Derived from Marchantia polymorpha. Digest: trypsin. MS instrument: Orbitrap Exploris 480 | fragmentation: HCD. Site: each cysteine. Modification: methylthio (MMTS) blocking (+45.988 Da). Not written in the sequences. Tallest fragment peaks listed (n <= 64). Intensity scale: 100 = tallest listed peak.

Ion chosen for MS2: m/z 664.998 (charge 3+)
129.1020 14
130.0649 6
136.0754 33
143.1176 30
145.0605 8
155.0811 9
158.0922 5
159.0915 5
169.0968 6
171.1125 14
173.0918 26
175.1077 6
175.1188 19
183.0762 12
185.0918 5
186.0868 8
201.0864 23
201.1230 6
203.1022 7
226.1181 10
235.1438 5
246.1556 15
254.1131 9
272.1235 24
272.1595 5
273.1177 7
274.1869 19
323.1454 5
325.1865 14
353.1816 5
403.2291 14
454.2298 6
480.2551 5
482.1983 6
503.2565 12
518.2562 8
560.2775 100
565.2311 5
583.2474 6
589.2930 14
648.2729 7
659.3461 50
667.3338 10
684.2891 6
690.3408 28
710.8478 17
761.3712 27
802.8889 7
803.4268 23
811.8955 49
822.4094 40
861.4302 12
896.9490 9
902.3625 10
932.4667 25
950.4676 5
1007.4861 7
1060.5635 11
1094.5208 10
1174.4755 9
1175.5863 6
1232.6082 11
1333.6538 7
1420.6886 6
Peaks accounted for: 175.1188 [y1 +R] | 274.1869 [y2 +V] | 403.2291 [y3 +E] | 518.2562 [y4 +D] | 589.2930 [y5 +A] | 690.3408 [y6 +T] | 803.4268 [y7 +L] | 932.4667 [y8 +E] | 1060.5635 [y9 +K] | 1175.5863 [y10 +D] | 1232.6082 [y11 +G] | 1333.6538 [y12 +T] | 667.3338 [y12²⁺] | 1420.6886 [y13 +S] | 710.8478 [y13²⁺] | 811.8955 [y15²⁺ +TT] | 861.4302 [y16²⁺ +V] | 896.9490 [y17²⁺ +A] | 201.0864 [b2 +EA] | 272.1235 [b3 +A] | 761.3712 [b8] | 158.0922 [y1-NH3] | 802.8889 [y15-H2O²⁺] | 183.0762 [b2-H2O] | 254.1131 [b3-H2O] | 353.1816 [b4-H2O] | 454.2298 [b5-H2O] | 173.0918 [a2] | 143.1176 [int. AV-CO] | 171.1125 [int. AV] | 175.1077 [int. TT-CO] | 185.0918 [int. TT-H2O] | 201.1230 [int. VT] | 203.1022 [int. TT] | 272.1595 [int. AVT]
Interpretation: EAAVTTSTGDKELTADEVR
How sure: good, 90%
Molecular formula: C81H137N23O35 | Calculated mass: 1991.9647 Da | Matched intensity: 54% | Backbone bonds with an ion: 16 of 18 | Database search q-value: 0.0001 | Source protein: Uncharacterized protein (AXG93_2381s1380, A0A176VQ56) | Protein positions: 3190-3208 | Precursor neutral mass: 1991.972 Da | Order not shown by the fragments: E1-A2